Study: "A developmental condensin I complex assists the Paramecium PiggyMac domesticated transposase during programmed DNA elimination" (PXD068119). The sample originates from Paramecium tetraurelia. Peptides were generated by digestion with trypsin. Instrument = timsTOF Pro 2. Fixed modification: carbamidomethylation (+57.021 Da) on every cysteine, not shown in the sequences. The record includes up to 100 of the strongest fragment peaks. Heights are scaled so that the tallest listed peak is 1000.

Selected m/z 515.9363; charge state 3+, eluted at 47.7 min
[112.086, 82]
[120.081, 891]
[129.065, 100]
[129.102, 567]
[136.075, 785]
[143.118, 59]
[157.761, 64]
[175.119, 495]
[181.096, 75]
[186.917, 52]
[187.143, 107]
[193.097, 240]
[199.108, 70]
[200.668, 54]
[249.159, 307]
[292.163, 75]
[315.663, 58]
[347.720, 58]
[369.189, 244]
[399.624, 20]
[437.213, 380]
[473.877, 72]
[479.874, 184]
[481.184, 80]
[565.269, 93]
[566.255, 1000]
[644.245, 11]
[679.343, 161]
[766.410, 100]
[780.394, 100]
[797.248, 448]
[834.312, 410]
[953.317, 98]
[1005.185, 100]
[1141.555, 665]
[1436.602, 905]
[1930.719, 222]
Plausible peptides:
1. IYKPTYTIEFDR	99%
Elemental formula: C73H108N16O21; Calculated mass: 1544.7875 Da; Precursor mass error: -0.3 ppm; Backbone bonds with an ion: 6 of 11; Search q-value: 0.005
Fragment ions:
112.086 → imm R-NH3
120.081 → imm F
136.075 → imm Y
175.119 → y1
181.096 → internal PT-H2O
199.108 → internal PT
249.159 → a2
292.163 → internal YK
437.213 → y3
566.255 → y4
679.343 → y5
766.410 → b6
780.394 → y6
1141.555 → y9